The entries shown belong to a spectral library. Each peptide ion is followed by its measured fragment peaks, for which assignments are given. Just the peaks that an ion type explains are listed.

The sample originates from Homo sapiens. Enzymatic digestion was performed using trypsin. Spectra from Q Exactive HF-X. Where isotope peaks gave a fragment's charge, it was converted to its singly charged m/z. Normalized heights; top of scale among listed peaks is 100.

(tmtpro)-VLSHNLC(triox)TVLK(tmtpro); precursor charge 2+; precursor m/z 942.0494
Mz 110.072 Int 4.0 = imm(H)
Mz 305.214 Int 19.7 = intact tag
Mz 376.288 Int 16.8 = a1
Mz 404.283 Int 50.7 = b1
Mz 451.320 Int 100.0 = y1
Mz 452.225 Int 4.0 = int. LSHN
Mz 517.368 Int 37.4 = b2
Mz 564.405 Int 74.7 = y2
Mz 586.389 Int 2.7 = b3-H2O
Mz 604.400 Int 22.7 = b3
Mz 663.473 Int 44.1 = y3
Mz 713.464 Int 7.4 = a4
Mz 723.448 Int 4.6 = b4-H2O
Mz 741.459 Int 16.8 = b4
Mz 764.521 Int 48.3 = y4
Mz 827.507 Int 6.0 = a5
Mz 855.502 Int 43.8 = b5
Mz 950.573 Int 3.6 = b6-H2O
Mz 968.586 Int 65.9 = b6
Mz 1202.614 Int 9.2 = b8-H2O
Mz 1301.686 Int 4.3 = b9-H2O
Mz 1883.088 Int 3.8 = parent
Confidence: probable

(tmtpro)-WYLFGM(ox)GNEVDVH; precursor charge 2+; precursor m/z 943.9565
Mz 110.072 Int 55.1 = imm(H)
Mz 120.081 Int 20.2 = imm(F)
Mz 136.076 Int 6.6 = imm(Y)
Mz 156.077 Int 100.0 = y1
Mz 205.065 Int 3.7 = int. GM(ox)
Mz 237.135 Int 5.3 = y2-H2O
Mz 255.145 Int 22.0 = y2
Mz 305.214 Int 22.6 = intact tag
Mz 370.172 Int 12.8 = y3
Mz 463.299 Int 9.5 = a1
Mz 491.294 Int 25.3 = b1
Mz 626.365 Int 5.6 = a2
Mz 654.358 Int 34.1 = b2
Mz 739.448 Int 3.6 = a3
Mz 767.442 Int 39.4 = b3
Mz 886.518 Int 7.7 = a4
Mz 914.511 Int 19.7 = b4
Mz 971.532 Int 13.0 = b5
Mz 1054.566 Int 4.2 = b6-CH4SO
Mz 1111.594 Int 3.2 = b7-CH4SO
Mz 1354.679 Int 9.4 = b9-CH4SO
Mz 1568.772 Int 4.9 = b11-CH4SO
Confidence: confident

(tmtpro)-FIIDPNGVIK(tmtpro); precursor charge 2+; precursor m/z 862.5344
Mz 120.081 Int 16.6 = imm(F)
Mz 269.124 Int 6.1 = int. PNG
Mz 305.214 Int 32.4 = intact tag
Mz 368.193 Int 9.3 = int. PNGV
Mz 424.288 Int 19.2 = a1
Mz 451.320 Int 85.8 = y1
Mz 452.283 Int 73.0 = b1
Mz 537.372 Int 8.5 = a2
Mz 564.405 Int 44.1 = y2
Mz 565.368 Int 53.6 = b2
Mz 650.457 Int 5.0 = a3
Mz 663.473 Int 5.8 = y3
Mz 678.452 Int 24.6 = b3
Mz 720.495 Int 17.2 = y4
Mz 793.479 Int 100.0 = b4
Mz 914.564 Int 6.4 = y6-NH3
Mz 931.591 Int 86.0 = y6
Mz 1046.620 Int 7.6 = y7
Mz 1061.595 Int 7.6 = b7
Mz 1160.658 Int 10.8 = b8
Mz 1724.068 Int 20.5 = parent
Confidence: confident